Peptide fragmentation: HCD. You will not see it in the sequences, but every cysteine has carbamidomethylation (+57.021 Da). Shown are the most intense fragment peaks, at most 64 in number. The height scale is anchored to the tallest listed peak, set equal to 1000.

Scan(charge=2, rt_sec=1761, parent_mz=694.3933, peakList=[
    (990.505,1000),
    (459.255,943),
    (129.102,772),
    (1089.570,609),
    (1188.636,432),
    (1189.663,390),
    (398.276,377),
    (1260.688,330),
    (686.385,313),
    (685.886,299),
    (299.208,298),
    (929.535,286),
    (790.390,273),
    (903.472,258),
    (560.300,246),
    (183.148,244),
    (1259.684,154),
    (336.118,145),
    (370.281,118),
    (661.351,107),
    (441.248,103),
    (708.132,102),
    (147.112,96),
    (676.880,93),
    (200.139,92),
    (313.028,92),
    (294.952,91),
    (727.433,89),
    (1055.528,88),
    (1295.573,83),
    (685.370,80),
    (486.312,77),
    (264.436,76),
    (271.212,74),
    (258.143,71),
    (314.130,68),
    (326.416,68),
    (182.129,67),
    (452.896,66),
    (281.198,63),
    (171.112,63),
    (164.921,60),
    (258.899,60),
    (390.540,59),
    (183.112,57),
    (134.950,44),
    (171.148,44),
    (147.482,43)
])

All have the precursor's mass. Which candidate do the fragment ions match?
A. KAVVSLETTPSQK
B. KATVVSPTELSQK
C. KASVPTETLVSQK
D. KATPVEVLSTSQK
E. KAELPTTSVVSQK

A, which is KAVVSLETTPSQK. Matched fragment ions of the b and y series: 15 for A, 4 for B, 4 for C, 4 for D and 4 for E.

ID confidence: very high
Peak identities: 129.10 y1-18; 147.11 y1; 171.11 AV internal; 182.13 b2-18; 183.11 b2-17; 200.14 b2; 258.14 y2-17; 271.21 a3; 281.20 b3-18; 299.21 b3; 370.28 a4; 398.28 b4; 441.25 y4-18; 459.26 y4; 560.30 y5; 661.35 y6; 685.89 precursor-17(2+); 686.39 precursor-17(2+) 13C; 727.43 b7; 790.39 y7; 903.47 y8; 929.54 b9; 990.51 y9; 1089.57 y10; 1188.64 y11; 1259.68 y12